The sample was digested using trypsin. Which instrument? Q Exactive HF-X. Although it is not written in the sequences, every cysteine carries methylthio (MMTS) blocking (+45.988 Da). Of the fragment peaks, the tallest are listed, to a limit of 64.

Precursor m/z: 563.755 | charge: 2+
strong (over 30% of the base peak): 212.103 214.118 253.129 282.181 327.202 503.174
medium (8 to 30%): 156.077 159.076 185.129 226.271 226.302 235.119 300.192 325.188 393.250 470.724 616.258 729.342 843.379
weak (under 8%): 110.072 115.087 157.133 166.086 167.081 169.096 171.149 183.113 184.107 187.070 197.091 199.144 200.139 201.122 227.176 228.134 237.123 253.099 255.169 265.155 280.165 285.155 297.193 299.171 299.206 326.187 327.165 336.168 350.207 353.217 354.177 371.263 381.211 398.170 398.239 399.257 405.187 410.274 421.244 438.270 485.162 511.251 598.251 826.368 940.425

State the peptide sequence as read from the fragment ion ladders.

The precursor ion at m/z 563.755 carries charge 2+, so its neutral mass is 1125.495 Da.

y ions, from the C-terminus, starting at water plus a proton (19.018):
y1 156.077: +137.059 = H
y2 253.129: +97.052 = P
y3 354.177: +101.048 = T
y4 503.174: +148.997 = C(+45.99)
y5 616.258: +113.084 = L/I
y6 729.342: +113.084 = L/I
y7 843.379: +114.037 = N
The gap from the last y ion to the whole peptide (MH+) is 283.12, which corresponds to a gap that could be P + W

With a proton (1.007) as the starting point, the b ladder from the N-terminus reads:
b? 187.070: +186.063 = a gap that could be W, or A + D, or E + G
b? 398.170: +211.100 = a gap that could be N + P
b? 511.251: +113.081 = L/I

From b 187.070, y 843.379 and the neutral mass: 97.06 = P

Combined: [gap 186.063]PNLLCTPH. These steps give only the mass of each gap. Leu and Ile weigh the same, so both are written L.

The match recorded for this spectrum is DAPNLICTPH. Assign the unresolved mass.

186.063: DA, 186.064 by calculation
Calculated mass 1125.495 Da; observed 1125.495 Da.

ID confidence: 99%
Peak labels:
m/z 253.129: y2+
m/z 503.174: y4+
m/z 325.188: internal PNL
m/z 616.258: y5+
m/z 156.077: y1+
m/z 470.724: y8++
m/z 235.119: y2-H2O+
m/z 729.342: y6+
m/z 159.076: a2+
m/z 843.379: y7+
m/z 110.072: Imm-H
m/z 354.177: y3+
m/z 485.162: y4-H2O+
m/z 438.270: internal PNLI
m/z 187.070: b2+
m/z 511.251: b5+
m/z 826.368: y7-NH3+
m/z 598.251: y5-H2O+
m/z 398.170: b4+
m/z 336.168: y3-H2O+